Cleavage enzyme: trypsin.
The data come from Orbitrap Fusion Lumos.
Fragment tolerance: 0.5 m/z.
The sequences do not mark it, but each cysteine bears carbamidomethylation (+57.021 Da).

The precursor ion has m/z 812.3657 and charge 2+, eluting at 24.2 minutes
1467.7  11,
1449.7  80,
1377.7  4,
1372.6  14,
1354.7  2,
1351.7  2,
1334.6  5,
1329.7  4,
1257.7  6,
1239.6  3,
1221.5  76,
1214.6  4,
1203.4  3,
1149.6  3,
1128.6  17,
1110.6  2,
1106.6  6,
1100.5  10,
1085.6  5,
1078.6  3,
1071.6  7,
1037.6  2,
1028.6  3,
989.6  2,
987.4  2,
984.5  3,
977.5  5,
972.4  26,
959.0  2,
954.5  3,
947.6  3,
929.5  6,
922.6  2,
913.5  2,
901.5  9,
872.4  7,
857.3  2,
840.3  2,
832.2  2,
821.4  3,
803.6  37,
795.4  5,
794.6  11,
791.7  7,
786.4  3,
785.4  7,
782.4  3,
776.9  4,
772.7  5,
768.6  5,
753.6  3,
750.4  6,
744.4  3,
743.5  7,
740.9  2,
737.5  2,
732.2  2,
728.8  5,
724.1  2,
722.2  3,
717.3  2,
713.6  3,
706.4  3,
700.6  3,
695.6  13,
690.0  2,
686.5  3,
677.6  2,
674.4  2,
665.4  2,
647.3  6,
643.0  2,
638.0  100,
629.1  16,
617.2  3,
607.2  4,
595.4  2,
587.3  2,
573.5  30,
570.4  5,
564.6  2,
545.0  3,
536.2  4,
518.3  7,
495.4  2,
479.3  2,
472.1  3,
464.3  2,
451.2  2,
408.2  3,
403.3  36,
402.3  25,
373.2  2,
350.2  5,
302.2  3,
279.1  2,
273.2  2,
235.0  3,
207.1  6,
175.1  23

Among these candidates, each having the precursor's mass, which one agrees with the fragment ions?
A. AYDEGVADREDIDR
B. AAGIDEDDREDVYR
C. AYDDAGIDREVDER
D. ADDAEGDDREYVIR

The answer is A.

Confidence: 99%
Annotation: 175.1 (y1) | 207.1 (a2) | 273.2 (y2-NH3) | 350.2 (b3) | 403.3 (y3) | 479.3 (b4) | 536.2 (b5) | 573.5 (y10++) | 617.2 (b6-H2O) | 629.1 (y11-H2O++) | 638.0 (y11++) | 647.3 (y5) | 695.6 (y12++) | 706.4 (b7) | 776.9 (y13++) | 785.4 (y6-H2O) | 803.6 (p-H2O++) | 821.4 (b8) | 901.5 (y7-NH3) | 972.4 (y8-NH3) | 977.5 (b9) | 989.6 (y8) | 1071.6 (y9-NH3) | 1106.6 (b10) | 1128.6 (y10-NH3) | 1221.5 (b11) | 1257.7 (y11-NH3) | 1334.6 (b12) | 1372.6 (y12-NH3) | 1449.7 (b13)